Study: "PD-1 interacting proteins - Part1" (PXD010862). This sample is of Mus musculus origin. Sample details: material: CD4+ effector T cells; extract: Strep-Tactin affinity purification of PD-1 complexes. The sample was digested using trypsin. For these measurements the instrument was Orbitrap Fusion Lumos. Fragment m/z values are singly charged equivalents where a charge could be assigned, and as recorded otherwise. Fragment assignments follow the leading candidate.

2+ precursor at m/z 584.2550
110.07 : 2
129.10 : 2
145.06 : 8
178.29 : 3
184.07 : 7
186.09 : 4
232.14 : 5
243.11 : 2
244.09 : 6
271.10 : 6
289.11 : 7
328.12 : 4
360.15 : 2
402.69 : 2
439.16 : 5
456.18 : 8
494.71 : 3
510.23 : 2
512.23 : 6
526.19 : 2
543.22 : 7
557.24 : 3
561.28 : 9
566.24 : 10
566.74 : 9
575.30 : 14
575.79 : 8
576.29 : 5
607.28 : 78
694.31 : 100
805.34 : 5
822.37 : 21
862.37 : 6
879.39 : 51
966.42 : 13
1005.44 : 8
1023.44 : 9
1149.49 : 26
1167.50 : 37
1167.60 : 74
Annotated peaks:
- 694.31: y(6)
- 607.28: y(5)
- 879.39: y(8)
- 1167.50: precursor
- 822.37: y(7)
- 966.42: y(9)
- 1023.44: y(10)
- 456.18: b(6)-H2O
- 1005.44: y(10)-H2O
- 145.06: b(2)
- 289.11: b(4)
- 184.07: b(3)-H2O
- 543.22: b(7)-H2O
- 512.23: y(10)++
- 862.37: y(8)-NH3
- 271.10: b(4)-H2O
- 232.14: y(2)
- 805.34: y(7)-NH3
- 328.12: b(5)-H2O
- 186.09: internal GQ
- 402.69: y(7)-H2O++
- 360.15: internal SGQS
- 510.23: y(4)
Potential peptides:
* GSGSGQSPS[Formyl]YGR: very likely
Calculated mass: 1166.4952 Da | Explained intensity: 68% | Bond coverage: 8 of 11 | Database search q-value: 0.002 | From protein: Hornerin (HRNR, Q86YZ3) | Position in protein: 897-908 | Protein's organism: Homo sapiens | Precursor neutral mass: 1166.495 Da | Residues whose order the peaks leave open: G1-S2, S9-Y10, G11-R12